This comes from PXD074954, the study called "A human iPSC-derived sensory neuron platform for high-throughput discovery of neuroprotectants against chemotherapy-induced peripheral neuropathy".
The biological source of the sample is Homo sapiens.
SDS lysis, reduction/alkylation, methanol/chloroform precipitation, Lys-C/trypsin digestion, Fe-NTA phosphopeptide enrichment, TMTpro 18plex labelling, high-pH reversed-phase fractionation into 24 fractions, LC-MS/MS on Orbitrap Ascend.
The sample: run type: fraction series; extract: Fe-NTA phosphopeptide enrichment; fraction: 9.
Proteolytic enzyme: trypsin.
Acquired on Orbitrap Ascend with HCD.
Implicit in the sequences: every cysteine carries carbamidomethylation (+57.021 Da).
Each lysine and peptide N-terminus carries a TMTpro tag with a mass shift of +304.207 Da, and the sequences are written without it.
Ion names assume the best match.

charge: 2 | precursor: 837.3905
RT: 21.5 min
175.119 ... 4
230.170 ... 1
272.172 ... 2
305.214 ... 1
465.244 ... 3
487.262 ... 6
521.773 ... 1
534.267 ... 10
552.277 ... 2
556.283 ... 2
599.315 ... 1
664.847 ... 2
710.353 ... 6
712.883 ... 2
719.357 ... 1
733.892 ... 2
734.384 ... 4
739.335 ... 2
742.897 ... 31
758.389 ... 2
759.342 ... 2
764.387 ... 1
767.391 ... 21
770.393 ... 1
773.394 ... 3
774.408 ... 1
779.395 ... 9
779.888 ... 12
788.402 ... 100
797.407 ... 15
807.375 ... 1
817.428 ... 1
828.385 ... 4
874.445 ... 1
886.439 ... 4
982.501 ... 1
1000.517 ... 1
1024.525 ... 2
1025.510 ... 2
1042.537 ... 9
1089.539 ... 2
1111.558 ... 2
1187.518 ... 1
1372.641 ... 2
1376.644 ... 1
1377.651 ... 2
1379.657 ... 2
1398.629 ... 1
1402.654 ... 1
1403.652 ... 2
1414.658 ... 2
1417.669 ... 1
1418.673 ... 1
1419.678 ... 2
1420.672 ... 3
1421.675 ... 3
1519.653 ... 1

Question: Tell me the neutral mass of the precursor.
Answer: 1672.766 Da [(m/z − 1.00728) × 2].

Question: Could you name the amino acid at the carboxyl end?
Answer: Arginine, symbol R.

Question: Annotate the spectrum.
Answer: 175.119 is y1; 487.262 is y5; 817.428 is y8; 874.445 is y9; 1042.537 is y11; 521.773 is y11²⁺; 465.244 is b1; 1187.518 is b8; 1024.525 is y11-H2O; 1025.510 is y11-NH3; 1111.558 is y12-H3PO4; 556.283 is y12-H3PO4²⁺; 534.267 is b2-H3PO4; 1089.539 is b8-H3PO4; 788.402 is p-H3PO4²⁺; 828.385 is p-H2O²⁺; 305.214 is whole tag

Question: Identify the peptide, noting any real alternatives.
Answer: CS[Phospho]PAGSSRPGSAR [secure]

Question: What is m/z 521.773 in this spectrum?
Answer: m/z 521.773 is due to y11²⁺, that is, the last 11 residues (PAGSSRPGSAR), charge 2+.

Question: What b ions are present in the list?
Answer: b1 and b8.